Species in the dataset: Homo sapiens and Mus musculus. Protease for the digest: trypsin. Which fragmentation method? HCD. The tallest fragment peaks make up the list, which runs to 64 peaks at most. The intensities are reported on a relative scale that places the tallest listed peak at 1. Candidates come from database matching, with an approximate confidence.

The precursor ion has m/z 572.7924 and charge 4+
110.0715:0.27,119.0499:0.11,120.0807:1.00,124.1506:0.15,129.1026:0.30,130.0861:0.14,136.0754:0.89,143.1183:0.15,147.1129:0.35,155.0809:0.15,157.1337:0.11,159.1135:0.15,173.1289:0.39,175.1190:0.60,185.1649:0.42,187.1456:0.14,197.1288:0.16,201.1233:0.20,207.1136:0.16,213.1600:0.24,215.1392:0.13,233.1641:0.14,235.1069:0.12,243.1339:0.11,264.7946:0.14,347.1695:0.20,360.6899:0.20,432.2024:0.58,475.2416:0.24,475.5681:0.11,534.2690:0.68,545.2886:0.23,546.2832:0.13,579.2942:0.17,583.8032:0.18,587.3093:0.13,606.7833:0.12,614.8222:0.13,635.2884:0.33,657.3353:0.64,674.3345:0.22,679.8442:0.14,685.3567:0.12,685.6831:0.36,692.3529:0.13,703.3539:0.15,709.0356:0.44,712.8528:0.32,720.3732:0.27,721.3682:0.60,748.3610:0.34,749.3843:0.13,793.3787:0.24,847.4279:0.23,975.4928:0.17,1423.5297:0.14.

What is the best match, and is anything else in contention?
  YAERDIVQFVPFRDYVDR	0.99

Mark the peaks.
120.0807 (immonium F) | 136.0754 (immonium Y) | 534.2690 (y(8)^2) | 657.3353 (y(10)^2) | 721.3682 (y(11)^2) | 175.1190 (y(1)) | 709.0356 (y(17)^3) | 185.1649 (int. IV-CO) | 748.3610 (b(6)) | 635.2884 (b(5)) | 712.8528 (y(11)-NH3^2) | 720.3732 (a(6)) | 213.1600 (int. IV) | 847.4279 (b(7)) | 583.8032 (y(9)^2) | 975.4928 (b(8)) | 207.1136 (a(2)) | 197.1288 (int. VP) | 685.3567 (y(16)^3) | 235.1069 (b(2))

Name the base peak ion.
The m/z 120.0807 peak is immonium F, meaning the immonium ion of phenylalanine.

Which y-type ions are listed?
y1, y8, y9, y10, y11, y16 and y17.